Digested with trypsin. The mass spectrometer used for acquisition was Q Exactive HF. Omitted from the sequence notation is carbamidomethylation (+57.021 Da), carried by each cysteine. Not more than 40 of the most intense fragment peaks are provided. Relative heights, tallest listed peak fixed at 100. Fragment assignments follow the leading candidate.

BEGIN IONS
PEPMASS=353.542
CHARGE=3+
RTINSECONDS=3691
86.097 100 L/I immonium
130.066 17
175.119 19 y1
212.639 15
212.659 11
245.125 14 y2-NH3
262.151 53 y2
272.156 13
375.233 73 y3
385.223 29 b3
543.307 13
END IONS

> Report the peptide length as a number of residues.
Number of residues: 8.

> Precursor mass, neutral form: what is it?
The expression (m/z − 1.00728) × 3 evaluates to 1057.604 Da.

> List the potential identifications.
LRDWLISR
Est. probability: 0.99
Other contenders: none in contention